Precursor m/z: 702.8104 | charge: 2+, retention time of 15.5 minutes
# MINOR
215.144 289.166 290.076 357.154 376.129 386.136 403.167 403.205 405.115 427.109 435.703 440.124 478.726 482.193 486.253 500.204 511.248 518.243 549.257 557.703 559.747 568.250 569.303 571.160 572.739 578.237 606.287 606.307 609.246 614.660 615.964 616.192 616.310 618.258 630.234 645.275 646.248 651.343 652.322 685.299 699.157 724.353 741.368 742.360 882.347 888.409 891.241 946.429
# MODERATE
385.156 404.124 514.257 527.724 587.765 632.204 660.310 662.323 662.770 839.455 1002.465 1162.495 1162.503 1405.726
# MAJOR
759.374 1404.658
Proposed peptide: EIC(+57.02)GGEPGTTNNR - secure
Mods: carbamidomethylation on C3
Mass error: -2.6 ppm
Backbone bonds with an ion: 7 of 12
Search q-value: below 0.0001
Protein match: Ribonuclease H (rnhA, B8H4W7)
Protein positions: 34-46
Species: Caulobacter vibrioides
Precursor neutral mass: 1403.606 Da
Order taken from the database: E1-I2, G8-T10, N12-R13
Fragment matches:
| m/z | ion |
|---|---|
| 289.166 | y2 |
| 403.205 | y3 |
| 662.323 | y6 |
| 759.374 | y7 |
| 888.409 | y8 |
| 1002.465 | y10 |
| 1162.495 | y11 |
| 403.167 | b3 |
| 646.248 | b6 |
| 741.368 | y7-H2O |
| 742.360 | y7-NH3 |
| 435.703 | y8-H2O++ |
| 572.739 | y11-H2O++ |
| 385.156 | b3-H2O |
| 618.258 | a6 |
| 404.124 | int(C(+57.02)GGE) |

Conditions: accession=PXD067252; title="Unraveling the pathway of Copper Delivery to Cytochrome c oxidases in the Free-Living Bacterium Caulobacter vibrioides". Organism: Caulobacter vibrioides NA1000. Recorded for this sample: strain: NA1000; material: whole cells. Protease for the digest: trypsin. Spectrometer: timsTOF Pro.